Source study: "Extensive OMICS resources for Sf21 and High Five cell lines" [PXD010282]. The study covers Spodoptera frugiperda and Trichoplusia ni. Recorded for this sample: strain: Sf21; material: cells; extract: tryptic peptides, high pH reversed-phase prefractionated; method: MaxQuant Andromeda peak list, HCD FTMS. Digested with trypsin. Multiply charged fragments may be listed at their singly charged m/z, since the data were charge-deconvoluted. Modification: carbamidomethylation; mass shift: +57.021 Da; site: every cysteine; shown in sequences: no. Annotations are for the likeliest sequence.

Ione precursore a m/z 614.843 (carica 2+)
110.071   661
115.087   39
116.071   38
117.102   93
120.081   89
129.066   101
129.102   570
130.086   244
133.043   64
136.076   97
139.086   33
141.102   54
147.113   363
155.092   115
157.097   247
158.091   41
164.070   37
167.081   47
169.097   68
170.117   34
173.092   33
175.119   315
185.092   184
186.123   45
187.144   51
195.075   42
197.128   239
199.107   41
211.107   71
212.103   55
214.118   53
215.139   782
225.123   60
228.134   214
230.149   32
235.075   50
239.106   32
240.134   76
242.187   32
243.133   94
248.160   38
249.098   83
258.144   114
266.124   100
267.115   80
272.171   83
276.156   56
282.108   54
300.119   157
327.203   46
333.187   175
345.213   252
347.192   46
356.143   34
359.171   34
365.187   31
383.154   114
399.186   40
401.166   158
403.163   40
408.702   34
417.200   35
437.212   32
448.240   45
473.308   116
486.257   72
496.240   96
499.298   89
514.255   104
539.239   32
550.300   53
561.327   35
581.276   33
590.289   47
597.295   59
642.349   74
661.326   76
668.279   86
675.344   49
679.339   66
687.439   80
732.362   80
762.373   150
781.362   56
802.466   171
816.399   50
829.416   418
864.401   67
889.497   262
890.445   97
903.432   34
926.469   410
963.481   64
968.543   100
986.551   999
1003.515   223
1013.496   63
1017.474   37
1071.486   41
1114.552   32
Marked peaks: y1 +K at 147.113, y2 +T at 248.160, y3 +P at 345.213, y4 +K at 473.308, y6 +TI at 687.439, y7 +D at 802.466, y8 +S at 889.497, y9 +P at 986.551, b2 +EI at 243.133, y1-H2O at 129.102, y1-NH3 at 130.086, y2-H2O at 230.149, y3-H2O at 327.203, y9-H2O at 968.543, b2-H2O at 225.123, a2 at 215.139, internal PSD-H2O at 282.108, internal PSD at 300.119, internal PSDT at 401.166, internal SDTI at 417.200, internal PSDTIK at 642.349
Candidates:
1. EIPSDTIKPTK - 99%
Elemental formula: C54H93N13O19; Monoisotopic mass: 1227.6711 Da; Bonds covered: 8 of 10; Precursor neutral mass: 1227.671 Da; Termini: one end was not made by the enzyme; Order not shown by the fragments: E1-I2, T6-I7